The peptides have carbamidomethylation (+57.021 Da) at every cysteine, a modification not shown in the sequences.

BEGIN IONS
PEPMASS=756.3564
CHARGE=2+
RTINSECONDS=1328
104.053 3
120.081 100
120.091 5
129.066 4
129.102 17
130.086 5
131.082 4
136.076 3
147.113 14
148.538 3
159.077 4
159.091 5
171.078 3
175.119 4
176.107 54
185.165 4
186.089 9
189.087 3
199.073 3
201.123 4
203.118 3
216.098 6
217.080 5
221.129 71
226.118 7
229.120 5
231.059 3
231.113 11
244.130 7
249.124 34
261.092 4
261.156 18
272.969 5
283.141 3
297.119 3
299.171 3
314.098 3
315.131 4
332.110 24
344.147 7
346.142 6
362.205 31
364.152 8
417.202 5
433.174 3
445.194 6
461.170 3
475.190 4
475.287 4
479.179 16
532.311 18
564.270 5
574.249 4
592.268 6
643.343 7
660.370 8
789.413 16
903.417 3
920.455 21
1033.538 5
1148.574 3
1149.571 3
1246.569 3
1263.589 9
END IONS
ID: FTDDLMEQGLTNK (99%)
Modifications: none
Mass error: +0.6 ppm
Explained intensity: 80%
Backbone bonds with an ion: 11 of 12
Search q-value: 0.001
Labelled peaks: 104.053 = imm(M), 120.081 = imm(F), 129.102 = y1-H2O, 130.086 = y1-NH3, 147.113 = y1, 186.089 = int QG, 201.123 = int DL-CO, 216.098 = int TN, 221.129 = a2, 229.120 = int DL, 231.113 = b2-H2O, 244.130 = y2-NH3, 249.124 = b2, 261.092 = int ME, 261.156 = y2, 297.119 = int EQG-H2O, 299.171 = int QGL, 314.098 = int TDD-H2O, 315.131 = int EQG, 332.110 = int TDD, 344.147 = int DDL, 346.142 = b3-H2O, 362.205 = y3, 364.152 = b3, 445.194 = int TDDL, 461.170 = b4-H2O, 475.190 = int DDLM, 475.287 = y4, 479.179 = b4, 532.311 = y5, 564.270 = a5, 574.249 = b5-H2O, 592.268 = b5, 643.343 = y6-NH3, 660.370 = y6, 789.413 = y7, 920.455 = y8, 1033.538 = y9, 1148.574 = y10, 1149.571 = y10 M+1, 1246.569 = y11-NH3, 1263.589 = y11

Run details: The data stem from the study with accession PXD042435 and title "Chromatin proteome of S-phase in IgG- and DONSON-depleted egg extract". The material is from Xenopus laevis. Experimental condition: material: egg extract replicating chromatin; fraction: band 04. Digestion of the proteins employed trypsin. Instrument: Orbitrap Fusion Lumos.